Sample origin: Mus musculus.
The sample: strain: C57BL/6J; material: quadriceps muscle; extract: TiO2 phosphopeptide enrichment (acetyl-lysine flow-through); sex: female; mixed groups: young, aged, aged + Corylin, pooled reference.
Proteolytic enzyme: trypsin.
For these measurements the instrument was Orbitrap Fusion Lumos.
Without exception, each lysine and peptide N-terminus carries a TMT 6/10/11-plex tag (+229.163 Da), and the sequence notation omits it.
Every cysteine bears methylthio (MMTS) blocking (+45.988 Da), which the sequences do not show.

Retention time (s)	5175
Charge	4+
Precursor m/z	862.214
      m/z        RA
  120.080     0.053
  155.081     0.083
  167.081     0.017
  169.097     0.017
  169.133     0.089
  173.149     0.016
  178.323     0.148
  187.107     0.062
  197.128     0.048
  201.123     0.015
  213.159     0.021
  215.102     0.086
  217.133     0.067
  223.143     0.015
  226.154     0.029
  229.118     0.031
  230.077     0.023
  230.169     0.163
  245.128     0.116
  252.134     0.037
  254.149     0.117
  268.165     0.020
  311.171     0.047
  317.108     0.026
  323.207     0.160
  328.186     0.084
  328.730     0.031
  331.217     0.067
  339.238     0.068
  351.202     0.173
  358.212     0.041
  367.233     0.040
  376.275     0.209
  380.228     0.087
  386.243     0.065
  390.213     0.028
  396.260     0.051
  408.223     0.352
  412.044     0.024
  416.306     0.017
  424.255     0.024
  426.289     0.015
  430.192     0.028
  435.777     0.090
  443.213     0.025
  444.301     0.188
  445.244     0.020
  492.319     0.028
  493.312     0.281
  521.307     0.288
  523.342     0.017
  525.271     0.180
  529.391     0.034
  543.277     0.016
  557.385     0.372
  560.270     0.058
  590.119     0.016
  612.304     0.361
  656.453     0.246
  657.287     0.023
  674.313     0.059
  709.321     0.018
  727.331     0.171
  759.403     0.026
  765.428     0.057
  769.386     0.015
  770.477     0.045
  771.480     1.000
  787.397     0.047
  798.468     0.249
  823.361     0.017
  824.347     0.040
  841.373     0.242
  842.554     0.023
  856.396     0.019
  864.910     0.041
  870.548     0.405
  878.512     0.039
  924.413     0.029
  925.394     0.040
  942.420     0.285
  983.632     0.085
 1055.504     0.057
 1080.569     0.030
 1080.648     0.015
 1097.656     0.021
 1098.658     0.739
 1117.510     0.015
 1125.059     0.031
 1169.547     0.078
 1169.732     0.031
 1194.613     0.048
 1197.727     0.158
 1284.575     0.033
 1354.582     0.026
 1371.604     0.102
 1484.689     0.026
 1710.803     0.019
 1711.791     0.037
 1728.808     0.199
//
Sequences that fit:
1. TIIVDVLDVPGPVGIPFLSDNLTNDSCK (prob. 0.99)
Modified residues: only the fixed ones
Chemical formula: C148[13C]8H255N33[15N]2O47S2
Share of listed intensity explained: 81%
Bond coverage: 21 of 27
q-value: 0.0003
Source protein: Titin (Ttn, A2ASS6)
Taxon: Mus musculus
Measured neutral mass: 3444.827 Da
Peak annotations:
ion	m/z
y(1)	376.275
y(2)	525.271
y(3)	612.304
y(4)	727.331
y(5)	841.373
y(6)	942.420
y(7)	1055.504
y(8)	1169.547
y(9)	1284.575
y(10)	1371.604
y(11)	1484.689
y(13)	1728.808
y(13)++	864.910
y(19)++	1125.059
b(1)	331.217
b(2)	444.301
b(3)	557.385
b(4)	656.453
b(5)	771.480
b(6)	870.548
b(7)	983.632
b(8)	1098.658
b(9)	1197.727
y(4)-H2O	709.321
y(5)-H2O	823.361
y(5)-NH3	824.347
y(6)-H2O	924.413
y(6)-NH3	925.394
y(10)-NH3	1354.582
y(13)-H2O	1710.803
y(13)-NH3	1711.791
y(13)-NH3++	856.396
b(2)-H2O	426.289
b(8)-H2O	1080.648
a(2)	416.306
a(3)	529.391
a(6)	842.554
a(9)	1169.732
int(PG)	155.081
int(VP-CO)	169.133
int(VD-CO)	187.107
int(VP)	197.128
int(LS)	201.123
int(IV)	213.159
int(VD)	215.102
int(PF-CO)	217.133
int(LD)	229.118
int(DN)	230.077
int(PF)	245.128
int(PGP)	252.134
int(VPG)	254.149
int(GIP)	268.165
int(GPVG)	311.171
int(SDN)	317.108
int(IVD)	328.186
int(VPGP)	351.202
int(IPF)	358.212
int(PVGI)	367.233
int(PGPVG)	408.223
int(LSDN)	430.192
int(DVLD)	443.213
int(PFLS)	445.244
int(PGPVGI)	521.307
int(PFLSD)	560.270
int(PFLSDN)	674.313
Imm-F	120.080
intact tag	230.169